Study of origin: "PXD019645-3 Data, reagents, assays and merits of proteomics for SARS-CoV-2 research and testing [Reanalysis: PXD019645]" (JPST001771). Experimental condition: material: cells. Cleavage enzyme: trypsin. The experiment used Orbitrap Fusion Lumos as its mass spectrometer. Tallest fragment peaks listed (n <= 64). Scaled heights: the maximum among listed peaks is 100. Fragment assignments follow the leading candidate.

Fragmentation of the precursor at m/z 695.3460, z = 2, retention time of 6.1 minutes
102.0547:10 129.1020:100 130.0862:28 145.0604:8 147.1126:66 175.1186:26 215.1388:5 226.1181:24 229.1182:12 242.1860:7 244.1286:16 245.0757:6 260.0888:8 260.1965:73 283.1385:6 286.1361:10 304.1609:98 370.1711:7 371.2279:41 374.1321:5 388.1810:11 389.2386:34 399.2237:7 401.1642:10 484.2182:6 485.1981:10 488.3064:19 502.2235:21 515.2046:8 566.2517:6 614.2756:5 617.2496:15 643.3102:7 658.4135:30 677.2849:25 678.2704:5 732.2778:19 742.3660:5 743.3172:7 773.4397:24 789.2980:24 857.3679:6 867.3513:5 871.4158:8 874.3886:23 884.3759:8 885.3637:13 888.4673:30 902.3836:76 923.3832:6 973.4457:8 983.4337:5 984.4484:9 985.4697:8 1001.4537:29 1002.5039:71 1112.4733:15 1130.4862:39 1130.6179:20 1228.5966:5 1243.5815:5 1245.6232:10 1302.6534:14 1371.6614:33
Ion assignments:
m/z 147.1126: y1
m/z 260.1965: y2
m/z 389.2386: y3
m/z 488.3064: y4
m/z 658.4135: y6
m/z 773.4397: y7
m/z 888.4673: y8
m/z 1002.5039: y9
m/z 1130.6179: y10
m/z 1245.6232: y11
m/z 1302.6534: y12
m/z 145.0604: b2
m/z 260.0888: b3
m/z 388.1810: b4
m/z 502.2235: b5
m/z 617.2496: b6
m/z 732.2778: b7
m/z 789.2980: b8
m/z 902.3836: b9
m/z 1001.4537: b10
m/z 1130.4862: b11
m/z 1243.5815: b12
m/z 129.1020: y1-H2O
m/z 130.0862: y1-NH3
m/z 242.1860: y2-H2O
m/z 371.2279: y3-H2O
m/z 985.4697: y9-NH3
m/z 1228.5966: y11-NH3
m/z 643.3102: y12-NH3^2+
m/z 370.1711: b4-H2O
m/z 484.2182: b5-H2O
m/z 485.1981: b5-NH3
m/z 884.3759: b9-H2O
m/z 885.3637: b9-NH3
m/z 983.4337: b10-H2O
m/z 1112.4733: b11-H2O
m/z 874.3886: a9
m/z 229.1182: internal VE
m/z 244.1286: internal DK
m/z 399.2237: internal GLVE
m/z 401.1642: internal DDGL
m/z 102.0547: immonium E
Top hit: SGDKNDDGLVEIK
Confidence in the match: confident
Mods: none; Chemical formula: C57H96N16O24; Mass error: -0.6 ppm; Intensity explained: 76%; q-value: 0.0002; Precursor neutral mass: 1388.677 Da; Order not fixed by the main ion series: none